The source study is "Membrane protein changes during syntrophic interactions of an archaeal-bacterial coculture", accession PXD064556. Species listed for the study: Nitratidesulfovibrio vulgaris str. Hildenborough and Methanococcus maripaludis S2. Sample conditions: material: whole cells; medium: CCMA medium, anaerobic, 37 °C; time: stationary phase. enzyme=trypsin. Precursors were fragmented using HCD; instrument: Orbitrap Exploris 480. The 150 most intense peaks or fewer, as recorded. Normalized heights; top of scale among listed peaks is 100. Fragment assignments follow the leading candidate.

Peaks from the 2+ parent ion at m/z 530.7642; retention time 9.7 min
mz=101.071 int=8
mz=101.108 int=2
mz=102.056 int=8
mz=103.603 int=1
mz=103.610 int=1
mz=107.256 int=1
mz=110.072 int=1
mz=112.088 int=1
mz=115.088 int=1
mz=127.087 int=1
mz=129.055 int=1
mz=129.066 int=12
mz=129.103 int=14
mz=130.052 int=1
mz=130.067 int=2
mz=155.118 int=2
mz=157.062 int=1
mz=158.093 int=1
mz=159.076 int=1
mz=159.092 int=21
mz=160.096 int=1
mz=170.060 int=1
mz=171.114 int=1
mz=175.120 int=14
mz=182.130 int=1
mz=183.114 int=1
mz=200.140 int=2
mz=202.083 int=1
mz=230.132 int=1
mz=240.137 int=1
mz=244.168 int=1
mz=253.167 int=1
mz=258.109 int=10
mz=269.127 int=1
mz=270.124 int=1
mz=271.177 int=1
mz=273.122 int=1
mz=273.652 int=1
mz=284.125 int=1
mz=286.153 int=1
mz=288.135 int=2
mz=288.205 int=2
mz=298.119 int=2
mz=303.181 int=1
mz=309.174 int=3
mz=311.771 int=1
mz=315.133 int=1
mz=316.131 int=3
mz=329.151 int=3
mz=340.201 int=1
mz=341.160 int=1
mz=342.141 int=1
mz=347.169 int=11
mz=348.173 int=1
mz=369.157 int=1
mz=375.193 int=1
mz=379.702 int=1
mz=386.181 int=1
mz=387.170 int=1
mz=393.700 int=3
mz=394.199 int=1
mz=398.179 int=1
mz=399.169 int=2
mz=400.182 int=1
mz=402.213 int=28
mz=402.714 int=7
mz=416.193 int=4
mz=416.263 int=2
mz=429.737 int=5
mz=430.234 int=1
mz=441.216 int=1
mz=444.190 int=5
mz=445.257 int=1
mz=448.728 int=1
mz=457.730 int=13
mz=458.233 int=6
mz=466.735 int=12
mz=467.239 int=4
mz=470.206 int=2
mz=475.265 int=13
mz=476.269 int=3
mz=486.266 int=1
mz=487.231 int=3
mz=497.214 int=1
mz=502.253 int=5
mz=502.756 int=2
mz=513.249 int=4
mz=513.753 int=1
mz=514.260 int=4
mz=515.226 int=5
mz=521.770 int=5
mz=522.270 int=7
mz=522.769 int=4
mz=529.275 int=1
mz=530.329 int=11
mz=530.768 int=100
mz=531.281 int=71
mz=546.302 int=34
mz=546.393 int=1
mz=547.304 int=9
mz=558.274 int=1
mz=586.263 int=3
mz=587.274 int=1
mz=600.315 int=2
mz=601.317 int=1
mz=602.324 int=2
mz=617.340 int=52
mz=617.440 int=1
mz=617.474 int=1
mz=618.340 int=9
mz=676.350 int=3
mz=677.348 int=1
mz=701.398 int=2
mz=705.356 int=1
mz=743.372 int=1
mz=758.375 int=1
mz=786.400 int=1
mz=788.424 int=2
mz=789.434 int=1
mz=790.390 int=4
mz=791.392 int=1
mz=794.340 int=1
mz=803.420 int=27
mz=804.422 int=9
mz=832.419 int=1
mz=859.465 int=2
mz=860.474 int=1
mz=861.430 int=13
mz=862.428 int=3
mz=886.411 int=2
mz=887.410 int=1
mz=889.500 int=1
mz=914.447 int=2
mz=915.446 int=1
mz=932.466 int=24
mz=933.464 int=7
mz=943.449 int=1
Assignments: 175.120 (y1), 347.169 (y3), 475.265 (y4), 546.302 (y5), 273.652 (y5++), 617.340 (y6), 309.174 (y6++), 803.420 (y7), 402.213 (y7++), 932.466 (y8), 466.735 (y8++), 502.253 (y9++), 129.066 (b2), 258.109 (b3), 444.190 (b4), 515.226 (b5), 586.263 (b6), 886.411 (b9), 158.093 (y1-NH3), 273.122 (y2-NH3), 600.315 (y6-NH3), 786.400 (y7-NH3), 393.700 (y7-NH3++), 914.447 (y8-H2O), 457.730 (y8-H2O++), 497.214 (b5-H2O), 101.071 (a2), 416.193 (a4), 487.231 (a5), 558.274 (a6), 530.768 (p++), 288.135 (int. EW-CO), 298.119 (int. EW-H2O), 316.131 (int. EW), 369.157 (int. AEW-H2O), 387.170 (int. AEW), 101.108 (imm K), 102.056 (imm E), 112.088 (imm R-NH3), 159.092 (imm W), 160.096 (imm W 13C), 348.173 (y3 13C), 394.199 (y7-NH3++ 13C), 402.714 (y7++ 13C), 458.233 (y8-H2O++ 13C), 467.239 (y8++ 13C), 476.269 (y4 13C), 502.756 (y9++ 13C), 601.317 (y6-NH3 13C), 618.340 (y6 13C), 804.422 (y7 13C), 887.410 (b9 13C), 915.446 (y8-H2O 13C), 933.464 (y8 13C)
Possible peptides:
  GAEWAAKGDR	99%
Modifications: none
Calculated monoisotopic mass: 1059.5098 Da
Mass error: +3.9 ppm
Intensity explained: 68%
Backbone bonds with an ion: 8 of 9
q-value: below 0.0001
Protein's organism: Nitratidesulfovibrio vulgaris
Observed mass: 1059.514 Da
Looks chimeric with: KAANEMLQR/2 at m/z 530.79, with 200.140 (b2), 271.177 (b3), 303.181 (y2), 416.263 (y3), 547.304 (y4), 676.350 (y5), 790.390 (y6), 861.430 (y7)